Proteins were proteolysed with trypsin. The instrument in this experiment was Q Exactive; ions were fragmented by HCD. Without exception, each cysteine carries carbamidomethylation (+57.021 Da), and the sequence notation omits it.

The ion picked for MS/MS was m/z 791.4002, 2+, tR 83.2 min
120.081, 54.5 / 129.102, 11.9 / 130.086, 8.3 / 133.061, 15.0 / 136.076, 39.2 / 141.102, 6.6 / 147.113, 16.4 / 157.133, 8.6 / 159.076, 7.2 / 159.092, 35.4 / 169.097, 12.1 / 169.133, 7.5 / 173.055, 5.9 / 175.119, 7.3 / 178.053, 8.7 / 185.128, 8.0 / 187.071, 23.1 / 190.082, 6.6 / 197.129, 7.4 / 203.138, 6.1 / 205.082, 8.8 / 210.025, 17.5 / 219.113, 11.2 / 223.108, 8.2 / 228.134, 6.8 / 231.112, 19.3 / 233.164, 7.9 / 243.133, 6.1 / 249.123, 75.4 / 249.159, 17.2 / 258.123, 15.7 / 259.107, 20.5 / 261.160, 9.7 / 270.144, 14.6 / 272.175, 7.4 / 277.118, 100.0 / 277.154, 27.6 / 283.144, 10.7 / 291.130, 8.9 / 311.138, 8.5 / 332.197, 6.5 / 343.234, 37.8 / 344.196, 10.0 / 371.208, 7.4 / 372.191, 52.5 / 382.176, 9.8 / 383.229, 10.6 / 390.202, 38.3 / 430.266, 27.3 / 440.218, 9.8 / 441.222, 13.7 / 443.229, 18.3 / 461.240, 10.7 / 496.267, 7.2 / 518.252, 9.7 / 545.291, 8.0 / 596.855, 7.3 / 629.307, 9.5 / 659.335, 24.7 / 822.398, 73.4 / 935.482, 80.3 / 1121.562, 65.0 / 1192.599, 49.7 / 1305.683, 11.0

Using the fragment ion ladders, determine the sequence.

The 2+ precursor at m/z 791.4002 corresponds to a neutral mass of 1580.786 Da.

y ions, from the C-terminus, starting at water plus a proton (19.018):
y1 147.113: +128.095 = K
y3 343.234: +196.121 = possibly P + V
y4 430.266: +87.032 = S
y5 545.291: +115.025 = D
y6 659.335: +114.044 = N
y7 822.398: +163.063 = Y
y8 935.482: +113.084 = L/I
y9 1121.562: +186.080 = W
y10 1192.599: +71.037 = A
y11 1305.683: +113.084 = L/I
Spacing between the final y ion and MH+: 276.11 = possibly E + F

b ions read from the N-terminal end; the starting point is a proton (1.007):
b2 277.118: +276.111 = possibly E + F
b3 390.202: +113.084 = L/I
b4 461.240: +71.038 = A

Sequence with mass gaps: <276.111>LAWLYNDS<196.121>K. I and L are not distinguished.

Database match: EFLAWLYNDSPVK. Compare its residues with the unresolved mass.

Gap 276.111 -> EF (276.111)
Gap 196.121 -> PV (196.121)
Its calculated mass is 1580.787 Da, and the precursor gives 1580.786.

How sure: 0.99
Fragment assignments: b2 at 277.118, y8 at 935.482, a2 at 249.123, y7 at 822.398, y9 at 1121.562, imm. F at 120.081, b3-H2O at 372.191, y10 at 1192.599, imm. Y at 136.076, b3 at 390.202, y3 at 343.234, imm. W at 159.092, int. LY at 277.154, y4 at 430.266, y6 at 659.335, b2-H2O at 259.107, b4-H2O at 443.229, int. LY-CO at 249.159, y1 at 147.113, int. AW at 258.123, y1-H2O at 129.102, y11 at 1305.683, b4 at 461.240, int. FL at 261.160, b5-H2O at 629.307, int. LA-CO at 157.133, y1-NH3 at 130.086, int. LA at 185.128, y5 at 545.291, int. FL-CO at 233.164, int. PV-CO at 169.133, int. LAW at 371.208, int. PV at 197.129, int. FLA at 332.197